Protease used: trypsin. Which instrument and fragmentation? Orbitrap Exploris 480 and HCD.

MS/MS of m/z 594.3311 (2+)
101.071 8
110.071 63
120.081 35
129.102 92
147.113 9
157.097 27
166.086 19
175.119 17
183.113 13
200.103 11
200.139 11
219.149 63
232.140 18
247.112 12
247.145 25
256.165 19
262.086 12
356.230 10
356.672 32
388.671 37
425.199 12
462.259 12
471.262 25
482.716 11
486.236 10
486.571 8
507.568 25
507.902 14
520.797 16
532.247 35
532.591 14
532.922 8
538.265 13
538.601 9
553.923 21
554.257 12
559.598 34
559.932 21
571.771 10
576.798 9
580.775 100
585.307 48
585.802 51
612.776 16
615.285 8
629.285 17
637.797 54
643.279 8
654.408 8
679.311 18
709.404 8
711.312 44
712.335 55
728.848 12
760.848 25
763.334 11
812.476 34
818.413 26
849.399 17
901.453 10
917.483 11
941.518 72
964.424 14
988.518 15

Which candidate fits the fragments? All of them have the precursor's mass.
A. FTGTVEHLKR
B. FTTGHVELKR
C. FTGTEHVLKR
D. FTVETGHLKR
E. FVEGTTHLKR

It is E, FVEGTTHLKR.

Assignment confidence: secure
Assignments: 175.12 y1 | 654.41 y5 | 812.48 y7 | 941.52 y8 | 471.26 y8++ | 520.80 y9++ | 247.15 b2 | 462.26 y8-H2O++ | 219.15 a2 | 110.07 Imm-H | 120.08 Imm-F